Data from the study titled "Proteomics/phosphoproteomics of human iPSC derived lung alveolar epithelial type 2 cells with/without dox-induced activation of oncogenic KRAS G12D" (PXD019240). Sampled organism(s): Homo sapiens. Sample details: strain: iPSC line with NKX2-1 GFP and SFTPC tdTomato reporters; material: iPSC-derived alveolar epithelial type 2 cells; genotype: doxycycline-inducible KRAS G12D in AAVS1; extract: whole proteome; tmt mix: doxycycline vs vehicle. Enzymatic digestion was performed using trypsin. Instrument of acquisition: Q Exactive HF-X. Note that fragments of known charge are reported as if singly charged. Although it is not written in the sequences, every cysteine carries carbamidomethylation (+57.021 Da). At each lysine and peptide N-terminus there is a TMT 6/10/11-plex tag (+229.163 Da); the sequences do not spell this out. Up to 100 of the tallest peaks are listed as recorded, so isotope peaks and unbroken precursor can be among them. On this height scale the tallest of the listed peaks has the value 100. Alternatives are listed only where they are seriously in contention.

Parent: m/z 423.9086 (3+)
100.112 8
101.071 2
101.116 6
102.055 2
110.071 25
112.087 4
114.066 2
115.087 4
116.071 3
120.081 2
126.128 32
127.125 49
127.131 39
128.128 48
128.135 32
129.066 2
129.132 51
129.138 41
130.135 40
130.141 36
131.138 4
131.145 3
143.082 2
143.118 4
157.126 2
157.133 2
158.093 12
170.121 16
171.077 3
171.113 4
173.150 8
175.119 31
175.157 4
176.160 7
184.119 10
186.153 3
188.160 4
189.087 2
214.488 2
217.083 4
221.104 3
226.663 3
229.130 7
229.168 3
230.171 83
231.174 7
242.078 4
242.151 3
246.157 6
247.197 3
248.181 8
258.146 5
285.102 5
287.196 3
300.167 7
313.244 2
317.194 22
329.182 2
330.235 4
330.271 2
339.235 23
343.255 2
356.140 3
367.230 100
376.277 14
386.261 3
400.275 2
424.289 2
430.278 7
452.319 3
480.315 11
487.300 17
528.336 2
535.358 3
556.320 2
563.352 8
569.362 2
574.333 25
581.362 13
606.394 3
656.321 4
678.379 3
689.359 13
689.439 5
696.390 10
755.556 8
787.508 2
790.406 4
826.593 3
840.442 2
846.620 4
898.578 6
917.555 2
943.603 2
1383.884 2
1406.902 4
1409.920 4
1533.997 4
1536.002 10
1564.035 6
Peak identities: y1+ = 175.119, y2+ = 246.157, y3+ = 317.194, y4+ = 430.278, y5+ = 487.300, y6+ = 574.333, y7+ = 689.359, y8+ = 790.406, b1+ = 367.230, b1++ = 184.119, b2+ = 480.315, b3+ = 581.362, b4+ = 696.390, b6+ = 840.442, y1-NH3+ = 158.093, y2-NH3+ = 229.130, y3-NH3+ = 300.167, y6-H2O+ = 556.320, b3-H2O+ = 563.352, b4-H2O+ = 678.379, a1+ = 339.235, a2+ = 452.319, AA-CO internal = 115.087, AA internal = 143.082, GL-CO internal = 143.118, GL internal = 171.113, TD-CO internal = 189.087, TD internal = 217.083, GLA internal = 242.151, SGL internal = 258.146, SGLA internal = 329.182, imm. H = 110.071, imm. R-NH3 = 112.087, cleaved tag = 230.171, reporter ion = 126.128, reporter ion = 127.125, reporter ion = 127.131, reporter ion = 128.128, reporter ion = 128.135, reporter ion = 129.132, reporter ion = 129.138, reporter ion = 130.135, reporter ion = 130.141, reporter ion = 131.138, reporter ion = 131.145, cleaved tag isotope = 231.174
Leading candidate: HITDSGLAAR (prob. 99%)
Chemical formula: C51[13C]4H93N16[15N]O17
Calculated monoisotopic mass: 1268.7040 Da
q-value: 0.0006
Protein: Tight junction protein ZO-3 (TJP3, O95049)
Species: Homo sapiens
Order not fixed by the main ion series: none